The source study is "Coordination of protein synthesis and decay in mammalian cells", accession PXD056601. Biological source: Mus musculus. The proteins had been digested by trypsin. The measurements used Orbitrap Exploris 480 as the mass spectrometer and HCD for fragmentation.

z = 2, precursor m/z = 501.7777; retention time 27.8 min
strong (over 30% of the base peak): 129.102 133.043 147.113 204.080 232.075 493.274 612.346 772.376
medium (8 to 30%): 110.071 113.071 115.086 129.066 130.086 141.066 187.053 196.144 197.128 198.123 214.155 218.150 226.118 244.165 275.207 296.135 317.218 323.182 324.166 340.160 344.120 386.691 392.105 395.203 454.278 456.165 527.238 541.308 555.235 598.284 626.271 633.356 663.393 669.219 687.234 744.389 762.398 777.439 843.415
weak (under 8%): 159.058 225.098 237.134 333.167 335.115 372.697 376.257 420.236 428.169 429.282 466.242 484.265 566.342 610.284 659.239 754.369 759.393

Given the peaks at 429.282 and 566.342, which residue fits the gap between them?
Observed difference: 137.060. Matching residue: histidine (H). Residue mass: 137.059.

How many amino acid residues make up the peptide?
It contains 9 residues.

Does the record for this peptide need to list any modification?
No, none to report.

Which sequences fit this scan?
PQNPHGKPK - secure

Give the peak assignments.
- 110.07: imm H
- 129.10: y1-H2O
- 130.09: y1-NH3
- 147.11: y1
- 198.12: a2
- 226.12: b2
- 244.17: y2
- 340.16: b3
- 429.28: y4
- 566.34: y5
- 663.39: y6
- 759.39: b7
- 777.44: y7

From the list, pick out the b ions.
b2, b3 and b7.

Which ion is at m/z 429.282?
That's y4 at m/z 429.282, in other words the last 4 residues (GKPK), charge 1+.

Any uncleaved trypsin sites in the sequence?
None present.